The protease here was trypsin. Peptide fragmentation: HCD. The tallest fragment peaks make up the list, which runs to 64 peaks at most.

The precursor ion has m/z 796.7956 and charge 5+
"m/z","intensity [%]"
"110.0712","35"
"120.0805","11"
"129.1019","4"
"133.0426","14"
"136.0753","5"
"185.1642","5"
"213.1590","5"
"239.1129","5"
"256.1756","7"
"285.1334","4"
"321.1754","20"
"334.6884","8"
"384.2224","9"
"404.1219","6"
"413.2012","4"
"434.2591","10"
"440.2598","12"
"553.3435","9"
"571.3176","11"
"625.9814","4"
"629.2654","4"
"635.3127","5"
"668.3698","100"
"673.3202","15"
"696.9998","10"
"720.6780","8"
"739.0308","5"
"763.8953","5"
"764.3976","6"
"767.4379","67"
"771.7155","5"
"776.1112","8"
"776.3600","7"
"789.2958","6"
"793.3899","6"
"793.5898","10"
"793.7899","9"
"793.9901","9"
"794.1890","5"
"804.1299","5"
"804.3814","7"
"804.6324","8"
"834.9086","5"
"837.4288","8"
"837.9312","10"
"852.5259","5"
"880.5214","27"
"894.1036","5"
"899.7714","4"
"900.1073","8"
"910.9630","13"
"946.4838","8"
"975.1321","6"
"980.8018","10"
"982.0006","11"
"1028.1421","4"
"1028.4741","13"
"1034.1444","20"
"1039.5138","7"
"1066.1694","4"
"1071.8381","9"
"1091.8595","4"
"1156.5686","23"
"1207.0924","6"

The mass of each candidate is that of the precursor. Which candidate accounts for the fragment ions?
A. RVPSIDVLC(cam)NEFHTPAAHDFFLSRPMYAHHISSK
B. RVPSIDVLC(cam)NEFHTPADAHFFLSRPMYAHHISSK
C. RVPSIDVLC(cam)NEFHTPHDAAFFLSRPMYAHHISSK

Pick C, RVPSIDVLC(cam)NEFHTPHDAAFFLSRPMYAHHISSK. Matching the b and y ions to the spectrum gives 23 for A, 23 for B and 28 for C.

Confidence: 99%
Annotated peaks:
b(6): 668.3698
b(7): 767.4379
H immonium: 110.0712
b(8): 880.5214
y(20)²⁺: 1156.5686
y(3): 321.1754
y(26)³⁺: 1034.1444
b(17)³⁺: 673.3202
C(cam) immonium: 133.0426
y(15)²⁺: 910.9630
b(4): 440.2598
y(17)²⁺: 982.0006
b(2)-NH3²⁺: 120.0805
y(5): 571.3176
prec-NH3⁵⁺+i: 793.5898
y(4): 434.2591
y(14)²⁺+i: 837.9312
b(18)³⁺: 696.9998
y(25)³⁺: 980.8018
y(27)³⁺: 1071.8381
b(5): 553.3435
prec-NH3⁵⁺+2i: 793.7899
b(7)²⁺: 384.2224
prec-NH3⁵⁺+3i: 793.9901
y(16)²⁺: 946.4838
y(14)²⁺: 837.4288
b(19)³⁺: 720.6780
y(23)³⁺+i: 900.1073
b(6)²⁺: 334.6884
y(18)²⁺: 1039.5138
b(2): 256.1756
y(21)²⁺: 1207.0924
prec-NH3⁵⁺: 793.3899
y(13)²⁺+i: 764.3976
internal-C(cam)NE: 404.1219
internal-VL-CO: 185.1642
b(14)²⁺: 834.9086
internal-VL: 213.1590
y(13)²⁺: 763.8953
y(19)³⁺: 739.0308
Y immonium: 136.0753
internal-HT: 239.1129
a(8): 852.5259
y(1)-H2O: 129.1019
y(23)³⁺: 899.7714
internal-PSID: 413.2012
internal-FH: 285.1334